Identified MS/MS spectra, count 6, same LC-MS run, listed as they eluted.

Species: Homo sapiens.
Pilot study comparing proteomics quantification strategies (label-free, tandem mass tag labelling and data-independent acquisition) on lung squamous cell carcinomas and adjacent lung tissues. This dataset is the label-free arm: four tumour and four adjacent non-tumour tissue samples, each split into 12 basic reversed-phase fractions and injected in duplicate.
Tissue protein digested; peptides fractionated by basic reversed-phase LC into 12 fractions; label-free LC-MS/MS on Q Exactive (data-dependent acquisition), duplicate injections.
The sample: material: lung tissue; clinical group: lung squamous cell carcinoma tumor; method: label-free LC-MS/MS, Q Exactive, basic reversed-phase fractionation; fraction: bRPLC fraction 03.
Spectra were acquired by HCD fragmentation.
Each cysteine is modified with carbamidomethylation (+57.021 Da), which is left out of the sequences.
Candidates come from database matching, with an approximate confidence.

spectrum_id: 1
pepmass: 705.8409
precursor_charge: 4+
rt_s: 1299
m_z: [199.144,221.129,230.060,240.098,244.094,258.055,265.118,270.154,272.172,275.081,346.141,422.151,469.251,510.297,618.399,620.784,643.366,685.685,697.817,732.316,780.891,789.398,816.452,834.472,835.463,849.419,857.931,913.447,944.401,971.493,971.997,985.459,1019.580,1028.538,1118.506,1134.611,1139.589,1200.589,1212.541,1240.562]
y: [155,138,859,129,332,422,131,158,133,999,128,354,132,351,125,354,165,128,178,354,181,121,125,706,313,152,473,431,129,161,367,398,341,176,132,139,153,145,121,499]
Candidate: CNFTDGALVQHQEWDGKESTITRK, probability 0.90
Assignments:
y5 618.399
y7 834.472
y9 1019.580
y9²⁺ 510.297
y10 1134.611
y13²⁺ 789.398
y14²⁺ 857.931
y16²⁺ 971.493
y17³⁺ 685.685
y22³⁺ 849.419
b2 275.081
b3 422.151
y7-H2O 816.452
y13-NH3²⁺ 780.891
y15-NH3²⁺ 913.447
b2-NH3 258.055
int(DGA) 244.094
y16²⁺ M+1 971.997

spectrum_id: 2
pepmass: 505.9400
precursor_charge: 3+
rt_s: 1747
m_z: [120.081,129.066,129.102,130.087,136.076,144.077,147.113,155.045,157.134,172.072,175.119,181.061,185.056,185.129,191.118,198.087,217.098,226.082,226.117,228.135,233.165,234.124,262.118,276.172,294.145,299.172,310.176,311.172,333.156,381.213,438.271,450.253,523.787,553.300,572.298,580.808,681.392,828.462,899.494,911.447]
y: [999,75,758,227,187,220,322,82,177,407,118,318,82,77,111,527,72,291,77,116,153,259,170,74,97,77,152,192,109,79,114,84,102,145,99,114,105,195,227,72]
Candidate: [Carbamyl]-QALNFAFKDKYK, probability 0.90
Assignments:
y1 147.113
y2 310.176
y3 438.271
y4 553.300
y5 681.392
y6 828.462
y7 899.494
y7²⁺ 450.253
y8²⁺ 523.787
y9²⁺ 580.808
b1 172.072
y1-H2O 129.102
y1-NH3 130.087
y9-NH3²⁺ 572.298
b2-NH3 226.082
a1 144.077
int(AL-CO) 157.134
int(AL) 185.129
int(LN) 228.135
int(NF-CO) 234.124
int(NF) 262.118
int(FK) 276.172
int(ALN) 299.172
int(NFA) 333.156
imm(F) 120.081
imm(Y) 136.076

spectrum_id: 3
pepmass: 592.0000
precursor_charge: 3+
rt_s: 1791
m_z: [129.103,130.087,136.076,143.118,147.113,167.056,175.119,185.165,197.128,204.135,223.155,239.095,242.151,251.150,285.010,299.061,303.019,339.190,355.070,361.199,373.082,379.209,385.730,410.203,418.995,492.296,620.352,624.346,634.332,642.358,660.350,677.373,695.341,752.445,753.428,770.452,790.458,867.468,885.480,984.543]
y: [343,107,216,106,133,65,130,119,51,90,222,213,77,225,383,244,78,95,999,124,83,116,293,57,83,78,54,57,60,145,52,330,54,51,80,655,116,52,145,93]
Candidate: HLQLQGLVDPARELGK, probability 0.90
Protein: Valine--tRNA ligase (VARS1, P26640)
Residues: 1188-1203
Assignments:
y1 147.113
y2 204.135
y7 770.452
y7²⁺ 385.730
y8 885.480
y9 984.543
b2 251.150
b3 379.209
b4 492.296
b5 620.352
b6 677.373
b6²⁺ 339.190
b7 790.458
y1-H2O 129.103
y1-NH3 130.087
y7-H2O 752.445
y7-NH3 753.428
y8-H2O 867.468
b3-H2O 361.199
b6-NH3 660.350
a2 223.155
int(LQ) 242.151
int(PARELG) 624.346

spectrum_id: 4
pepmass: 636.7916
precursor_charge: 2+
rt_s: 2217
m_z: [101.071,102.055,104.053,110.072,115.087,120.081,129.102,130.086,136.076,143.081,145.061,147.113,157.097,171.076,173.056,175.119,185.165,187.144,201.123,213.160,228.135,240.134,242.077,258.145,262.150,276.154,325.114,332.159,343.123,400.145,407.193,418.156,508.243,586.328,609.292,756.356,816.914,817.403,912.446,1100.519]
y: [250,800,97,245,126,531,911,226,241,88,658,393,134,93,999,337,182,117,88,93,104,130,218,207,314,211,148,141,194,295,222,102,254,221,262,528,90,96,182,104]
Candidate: [Carbamyl]-ESTGVFTTMEK, probability 0.99
Protein: Glyceraldehyde-3-phosphate dehydrogenase (GAPDH, P04406)
Residues: 97-107
Assignments:
y1 147.113
y2 276.154
y3 407.193
y4 508.243
y5 609.292
y6 756.356
y8 912.446
y10 1100.519
b1 173.056
b4 418.156
y1-H2O 129.102
y1-NH3 130.086
y2-H2O 258.145
b2-H2O 242.077
b3-H2O 343.123
b4-H2O 400.145
a1 145.061
int(GV) 157.097
imm(E) 102.055
imm(M) 104.053
imm(F) 120.081

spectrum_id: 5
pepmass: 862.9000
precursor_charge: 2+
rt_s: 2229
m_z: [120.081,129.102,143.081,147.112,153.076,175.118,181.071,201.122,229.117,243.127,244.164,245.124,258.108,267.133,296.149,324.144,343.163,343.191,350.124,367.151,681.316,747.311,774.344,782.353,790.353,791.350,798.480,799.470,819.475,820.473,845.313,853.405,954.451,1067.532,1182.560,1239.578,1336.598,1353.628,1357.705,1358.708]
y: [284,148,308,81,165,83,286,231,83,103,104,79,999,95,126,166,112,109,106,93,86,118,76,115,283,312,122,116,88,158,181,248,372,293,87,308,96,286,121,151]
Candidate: AADLN[Deamidated]GDLTATREEFT, probability 0.90; else AADLNGDLTATREEFT selected as M+1, probability 0.10
Deamidation and a 13C precursor both add about 1 Da.
Protein: Reticulocalbin-1 (RCN1, Q15293)
Residues: 177-192
Assignments for the first candidate:
y2 267.133
y5 681.316
y7 853.405
y8 954.451
y9 1067.532
y10 1182.560
y11 1239.578
b2 143.081
b3 258.108
y12-H2O 1336.598
int(DL-CO) 201.122
int(DL) 229.117
imm(F) 120.081

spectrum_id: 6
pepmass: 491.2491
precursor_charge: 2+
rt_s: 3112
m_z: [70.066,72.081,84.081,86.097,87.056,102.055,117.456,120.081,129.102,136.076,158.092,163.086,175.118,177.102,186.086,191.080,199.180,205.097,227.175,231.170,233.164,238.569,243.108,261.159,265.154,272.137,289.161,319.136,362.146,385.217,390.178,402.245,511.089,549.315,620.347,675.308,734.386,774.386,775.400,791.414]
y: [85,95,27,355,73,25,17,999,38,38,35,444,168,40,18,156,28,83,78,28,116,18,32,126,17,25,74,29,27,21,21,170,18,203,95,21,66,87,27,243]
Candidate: [Carbamyl]-FGNAFLNR, probability 0.99
Assignments:
y1 175.118
y2 289.161
y3 402.245
y4 549.315
y5 620.347
y6 734.386
y7 791.414
b1 191.080
b3 362.146
y1-NH3 158.092
y2-NH3 272.137
y3-NH3 385.217
y7-NH3 774.386
a1 163.086
int(NA) 186.086
int(FL-CO) 233.164
int(GNA) 243.108
int(FL) 261.159
int(GNAF) 390.178
imm(L/I) 86.097
imm(N) 87.056
imm(F) 120.081